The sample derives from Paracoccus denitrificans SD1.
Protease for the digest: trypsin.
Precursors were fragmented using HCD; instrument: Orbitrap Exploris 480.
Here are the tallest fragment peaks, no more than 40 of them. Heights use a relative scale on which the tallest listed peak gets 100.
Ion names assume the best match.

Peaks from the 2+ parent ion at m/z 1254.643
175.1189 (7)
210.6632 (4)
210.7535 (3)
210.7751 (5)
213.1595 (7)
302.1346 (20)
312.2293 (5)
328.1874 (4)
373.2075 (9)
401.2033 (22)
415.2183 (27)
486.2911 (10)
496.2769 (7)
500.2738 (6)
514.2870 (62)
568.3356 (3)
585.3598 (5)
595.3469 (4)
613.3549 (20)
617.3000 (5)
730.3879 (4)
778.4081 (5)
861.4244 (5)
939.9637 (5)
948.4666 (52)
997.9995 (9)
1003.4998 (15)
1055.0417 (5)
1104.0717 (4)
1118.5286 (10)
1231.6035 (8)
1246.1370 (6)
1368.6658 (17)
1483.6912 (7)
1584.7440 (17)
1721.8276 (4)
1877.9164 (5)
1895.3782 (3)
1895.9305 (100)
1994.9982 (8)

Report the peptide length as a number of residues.
24 amino acid residues.

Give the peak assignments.
- y1, 175.1189
- VL internal, 213.1595
- b3, 302.1346
- VLV internal, 312.2293
- DVL internal, 328.1874
- a4, 373.2075
- b4, 401.2033
- SDVL internal, 415.2183
- a5, 486.2911
- b5-H2O, 496.2769
- b5, 514.2870
- a6, 585.3598
- b6-H2O, 595.3469
- b6, 613.3549
- y6, 617.3000
- y7, 730.3879
- y8, 861.4244
- y18++, 948.4666
- y19++, 997.9995
- y10, 1003.4998
- y21++, 1104.0717
- y11, 1118.5286
- y12, 1231.6035
- precursor-NH3++, 1246.1370
- y13, 1368.6658
- y14, 1483.6912
- y15, 1584.7440
- y18-H2O, 1877.9164
- y18, 1895.9305
- y19, 1994.9982

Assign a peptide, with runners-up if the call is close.
VSDVLVPTITDHIDAAMLAQAGDR
P(correct): 0.99

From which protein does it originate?
Glyoxylate reductase (Pden_1941, A1B3E0), residues 56 to 79.